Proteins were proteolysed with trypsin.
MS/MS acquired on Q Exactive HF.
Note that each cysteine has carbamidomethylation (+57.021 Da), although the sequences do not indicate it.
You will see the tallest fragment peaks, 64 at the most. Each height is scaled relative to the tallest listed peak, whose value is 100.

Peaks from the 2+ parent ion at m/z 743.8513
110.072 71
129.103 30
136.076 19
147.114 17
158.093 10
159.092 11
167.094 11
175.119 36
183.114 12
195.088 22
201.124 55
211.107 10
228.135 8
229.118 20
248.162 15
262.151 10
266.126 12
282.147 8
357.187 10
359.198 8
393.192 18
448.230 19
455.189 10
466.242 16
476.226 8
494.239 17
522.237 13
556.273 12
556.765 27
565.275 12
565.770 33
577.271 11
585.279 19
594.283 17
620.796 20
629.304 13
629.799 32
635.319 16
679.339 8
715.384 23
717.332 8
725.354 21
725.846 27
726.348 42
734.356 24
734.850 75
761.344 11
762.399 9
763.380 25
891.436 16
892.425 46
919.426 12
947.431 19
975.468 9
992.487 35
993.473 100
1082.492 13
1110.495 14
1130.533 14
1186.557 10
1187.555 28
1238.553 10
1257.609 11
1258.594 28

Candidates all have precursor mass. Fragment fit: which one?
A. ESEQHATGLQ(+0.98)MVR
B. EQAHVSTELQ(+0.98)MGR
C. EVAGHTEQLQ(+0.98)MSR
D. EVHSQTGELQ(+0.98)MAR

C, which is EVAGHTEQLQ(+0.98)MSR. Matching b and y ions: 3 for A, 4 for B, 17 for C and 6 for D.

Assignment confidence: 99%
Peak assignments: 175.119 is y1 | 262.151 is y2 | 393.192 is y3 | 522.237 is y4 | 635.319 is y5 | 763.380 is y6 | 892.425 is y7 | 993.473 is y8 | 1130.533 is y9 | 565.770 is y9²⁺ | 1187.555 is y10 | 594.283 is y10²⁺ | 1258.594 is y11 | 629.799 is y11²⁺ | 679.339 is y12²⁺ | 229.118 is b2 | 494.239 is b5 | 158.093 is y1-NH3 | 975.468 is y8-H2O | 556.765 is y9-H2O²⁺ | 585.279 is y10-H2O²⁺ | 620.796 is y11-H2O²⁺ | 211.107 is b2-H2O | 282.147 is b3-H2O | 476.226 is b5-H2O | 577.271 is b6-H2O | 201.124 is a2 | 466.242 is a5 | 734.850 is precursor-H2O²⁺ | 167.094 is internal GH-CO | 195.088 is internal GH | 228.135 is internal VAG | 266.126 is internal AGH | 110.072 is imm(H)